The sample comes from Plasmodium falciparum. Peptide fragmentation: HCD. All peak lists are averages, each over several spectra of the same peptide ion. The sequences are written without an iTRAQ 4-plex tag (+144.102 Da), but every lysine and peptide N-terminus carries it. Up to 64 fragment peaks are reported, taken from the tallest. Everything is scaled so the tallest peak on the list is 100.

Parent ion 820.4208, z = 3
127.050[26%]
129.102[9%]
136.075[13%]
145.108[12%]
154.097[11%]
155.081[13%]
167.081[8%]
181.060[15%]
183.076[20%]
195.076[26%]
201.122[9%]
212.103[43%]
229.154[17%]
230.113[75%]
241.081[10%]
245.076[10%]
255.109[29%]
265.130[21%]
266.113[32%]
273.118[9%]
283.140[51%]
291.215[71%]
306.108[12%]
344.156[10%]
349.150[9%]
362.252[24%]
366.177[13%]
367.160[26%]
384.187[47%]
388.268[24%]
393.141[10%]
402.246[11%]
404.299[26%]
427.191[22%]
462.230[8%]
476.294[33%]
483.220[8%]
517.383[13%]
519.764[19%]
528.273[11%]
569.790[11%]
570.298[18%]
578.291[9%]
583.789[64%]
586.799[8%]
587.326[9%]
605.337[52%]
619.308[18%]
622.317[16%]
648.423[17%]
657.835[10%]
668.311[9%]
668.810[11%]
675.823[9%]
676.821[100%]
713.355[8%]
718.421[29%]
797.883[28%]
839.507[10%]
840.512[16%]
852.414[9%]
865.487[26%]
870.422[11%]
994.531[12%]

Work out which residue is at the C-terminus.
Lysine, symbol K.

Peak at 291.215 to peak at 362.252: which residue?
Here the gap is 71.037, a match for alanine (A) with its residue mass of 71.037.

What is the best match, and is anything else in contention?
SYRSMTPAQADLEFLENAK 0.99

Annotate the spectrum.
b11++ at 676.821, y1 at 291.215, b9++ at 583.789, y4 at 605.337, y3 at 476.294, y5 at 718.421, b13++ at 797.883, y6 at 865.487, y2 at 362.252, b8++ at 519.764, b10++ at 619.308, imm(Y) at 136.075, intact tag at 145.108, y7 at 994.531, b6 at 870.422, b11-NH3++ M+1 at 668.810, y4-H2O at 587.326, b6-H2O at 852.414, b11-NH3++ at 668.311, internal-PAQAD at 483.220

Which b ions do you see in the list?
b6, b8, b9, b10, b11 and b13.

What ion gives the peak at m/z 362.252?
m/z 362.252, ion y2, the last 2 residues (AK), charge 1+.

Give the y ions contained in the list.
y1, y2, y3, y4, y5, y6 and y7.